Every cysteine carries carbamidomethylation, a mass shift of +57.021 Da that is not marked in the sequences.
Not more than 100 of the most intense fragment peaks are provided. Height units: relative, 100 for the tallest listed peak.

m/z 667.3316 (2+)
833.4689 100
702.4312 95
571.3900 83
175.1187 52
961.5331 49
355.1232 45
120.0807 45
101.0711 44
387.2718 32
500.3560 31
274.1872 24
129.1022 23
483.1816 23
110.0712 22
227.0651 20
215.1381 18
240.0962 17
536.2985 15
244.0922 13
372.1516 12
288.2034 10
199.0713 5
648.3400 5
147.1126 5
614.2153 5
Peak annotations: 175.1187 y1; 274.1872 y2; 387.2718 y3; 500.3560 y4; 571.3900 y5; 702.4312 y6; 833.4689 y7; 961.5331 y8; 227.0651 b2-18; 355.1232 b3-18; 483.1816 b4-18; 614.2153 b5-18; 244.0922 DQ internal; 372.1516 DQQ internal; 101.0711 immonium Q
Matches: {"EDQQMMALLVR": "very strong"}
Modified residues: none
Mass error: -3.3 ppm
Explained intensity: 79%
Bond coverage: 8 of 10
From protein: Exopolyphosphatase (ppx, Q88CG5)
Order taken from the database: E1-Q3

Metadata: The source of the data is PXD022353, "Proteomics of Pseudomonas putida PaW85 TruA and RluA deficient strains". organism=Pseudomonas putida KT2440. The sample: strain: PaW85 (KT2440 isogenic); material: whole cells; genotype: rluA deletion; medium: M9 glucose + casamino acids; time: mid-log phase. Enzyme used for proteolysis: trypsin. Acquired on LTQ Orbitrap XL.